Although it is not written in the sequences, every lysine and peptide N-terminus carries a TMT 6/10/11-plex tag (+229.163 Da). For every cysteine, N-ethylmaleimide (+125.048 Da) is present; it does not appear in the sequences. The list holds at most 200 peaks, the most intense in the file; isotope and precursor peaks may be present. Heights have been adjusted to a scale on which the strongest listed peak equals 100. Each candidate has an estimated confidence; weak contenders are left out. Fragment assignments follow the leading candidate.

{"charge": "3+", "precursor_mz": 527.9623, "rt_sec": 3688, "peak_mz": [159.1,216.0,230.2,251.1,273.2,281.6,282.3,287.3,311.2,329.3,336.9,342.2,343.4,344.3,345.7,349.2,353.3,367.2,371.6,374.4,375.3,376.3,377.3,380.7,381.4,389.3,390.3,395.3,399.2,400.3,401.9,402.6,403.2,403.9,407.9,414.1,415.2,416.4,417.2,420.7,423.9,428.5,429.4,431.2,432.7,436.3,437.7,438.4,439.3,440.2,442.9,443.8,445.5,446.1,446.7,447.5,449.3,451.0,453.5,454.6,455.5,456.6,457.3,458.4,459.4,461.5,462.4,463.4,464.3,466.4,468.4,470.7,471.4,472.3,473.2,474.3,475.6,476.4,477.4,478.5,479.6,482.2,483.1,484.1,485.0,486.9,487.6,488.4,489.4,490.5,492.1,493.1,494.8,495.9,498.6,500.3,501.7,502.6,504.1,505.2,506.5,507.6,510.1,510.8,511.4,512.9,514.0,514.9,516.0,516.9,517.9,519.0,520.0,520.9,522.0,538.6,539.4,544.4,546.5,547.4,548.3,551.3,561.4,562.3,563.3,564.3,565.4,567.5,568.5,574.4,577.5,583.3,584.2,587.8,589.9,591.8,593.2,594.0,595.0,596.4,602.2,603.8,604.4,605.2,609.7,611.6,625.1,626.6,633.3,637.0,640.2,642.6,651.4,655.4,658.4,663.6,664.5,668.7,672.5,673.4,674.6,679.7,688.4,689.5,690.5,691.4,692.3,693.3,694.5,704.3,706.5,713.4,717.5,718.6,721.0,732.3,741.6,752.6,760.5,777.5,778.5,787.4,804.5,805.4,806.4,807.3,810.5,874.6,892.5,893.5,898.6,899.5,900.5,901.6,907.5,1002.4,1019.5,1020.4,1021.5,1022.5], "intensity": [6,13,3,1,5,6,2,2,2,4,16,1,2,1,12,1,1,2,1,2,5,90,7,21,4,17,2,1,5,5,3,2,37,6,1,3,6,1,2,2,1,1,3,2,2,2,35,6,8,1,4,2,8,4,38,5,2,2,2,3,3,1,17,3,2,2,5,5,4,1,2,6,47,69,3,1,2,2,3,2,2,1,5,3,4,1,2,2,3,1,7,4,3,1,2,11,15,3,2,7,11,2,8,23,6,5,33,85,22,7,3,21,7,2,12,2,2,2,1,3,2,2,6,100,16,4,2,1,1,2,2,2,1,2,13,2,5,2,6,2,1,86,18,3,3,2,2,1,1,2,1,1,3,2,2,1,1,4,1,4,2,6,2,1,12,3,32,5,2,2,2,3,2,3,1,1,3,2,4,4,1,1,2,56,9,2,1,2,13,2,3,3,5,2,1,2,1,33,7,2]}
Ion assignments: 376.3 [y1], 562.3 [y2], 690.5 [y3], 345.7 [y3 2+], 777.5 [y4], 389.3 [y4 2+], 492.1 [b2], 692.3 [b4], 805.4 [b5], 403.2 [b5 2+], 892.5 [b6], 446.7 [b6 2+], 1020.4 [b7], 437.7 [b6-H2O 2+], 380.7 [y4-NH3 2+ or y4-H2O 2+], 603.8 [b8 2+ or y8 2+], 522.0 [prec-H2O 3+], 159.1 [immonium W], 691.4 [y3 M+1], 693.3 [b4 M+1], 778.5 [y4 M+1], 806.4 [b5 M+1], 893.5 [b6 M+1], 1021.5 [b7 M+1]
Likeliest peptide: FDAEISQWK, 99%
Modifications: only the fixed ones; Chemical formula: C68[13C]8H114N14[15N]2O20; Precursor error: +2.9 ppm; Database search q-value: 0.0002; From protein: E3 SUMO-protein ligase RanBP2 (Ranbp2, Q9ERU9); Residues: 1882-1890; Neutral mass: 1580.865 Da; Order taken from the database: F1-D2, A3-E4

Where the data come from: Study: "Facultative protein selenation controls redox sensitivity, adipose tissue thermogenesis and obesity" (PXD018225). Origin (species): Mus musculus. Cleavage enzyme: trypsin. Acquisition: CID on LTQ Orbitrap Velos. Fragments were measured at unit resolution, so match them within 0.5 m/z.